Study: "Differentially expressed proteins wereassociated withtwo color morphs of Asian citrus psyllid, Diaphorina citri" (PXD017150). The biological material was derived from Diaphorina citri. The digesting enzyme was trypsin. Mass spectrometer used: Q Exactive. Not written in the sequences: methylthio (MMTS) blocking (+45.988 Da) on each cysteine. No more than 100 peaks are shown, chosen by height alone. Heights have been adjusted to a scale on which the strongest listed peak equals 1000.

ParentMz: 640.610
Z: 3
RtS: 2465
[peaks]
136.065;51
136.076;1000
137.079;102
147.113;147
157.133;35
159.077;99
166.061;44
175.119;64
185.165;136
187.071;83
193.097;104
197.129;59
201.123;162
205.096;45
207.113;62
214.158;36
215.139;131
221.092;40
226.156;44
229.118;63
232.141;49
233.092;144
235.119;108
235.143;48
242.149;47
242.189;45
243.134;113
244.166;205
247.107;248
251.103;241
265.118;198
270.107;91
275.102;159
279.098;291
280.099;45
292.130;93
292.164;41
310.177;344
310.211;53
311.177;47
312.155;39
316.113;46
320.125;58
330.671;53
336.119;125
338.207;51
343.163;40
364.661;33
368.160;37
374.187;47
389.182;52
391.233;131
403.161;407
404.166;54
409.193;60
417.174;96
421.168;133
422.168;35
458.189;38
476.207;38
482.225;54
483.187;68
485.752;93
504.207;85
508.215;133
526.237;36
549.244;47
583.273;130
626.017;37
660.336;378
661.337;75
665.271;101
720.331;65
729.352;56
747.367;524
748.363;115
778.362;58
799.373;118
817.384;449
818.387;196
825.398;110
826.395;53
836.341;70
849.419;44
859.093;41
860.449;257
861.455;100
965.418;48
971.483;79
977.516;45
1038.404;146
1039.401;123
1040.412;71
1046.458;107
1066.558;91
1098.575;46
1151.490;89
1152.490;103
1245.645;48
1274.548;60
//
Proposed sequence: YDFGYDINDPHTGDYK, 99%
Modified residues: none
Elemental formula: C87H114N20O30
Monoisotopic mass: 1918.8010 Da
Share of listed intensity explained: 35%
Bond coverage: 9 of 15
Protein: LOW QUALITY PROTEIN: cuticle protein 19.8-like (LOC103504905, A0A3Q0IIW2)
Organism: Diaphorina citri
Measured neutral mass: 1918.808 Da
Order not shown by the fragments: Y1-D2, F3-G4, Y5-I7, N8-D9, G13-D14
Annotation:
Imm-Y: 136.076
y(7): 817.384
y(2): 310.177
b(2): 279.098
a(2): 251.103
y(7) 13C: 818.387
y(1): 147.113
int. PHTGD: 508.215
y(5): 583.273
int. GYD: 336.119
y(7)-H2O: 799.373
y(9): 1046.458
Imm-Y 13C: 137.079
b(4): 483.187
y(6): 720.331
y(7)++: 409.193
int. DFG: 320.125
y(4): 482.225
y(2) 13C: 311.177
b(2) 13C: 280.099
y(2)-H2O: 292.164
int. DIN: 343.163
int. DIND: 458.189
int. FGY: 368.160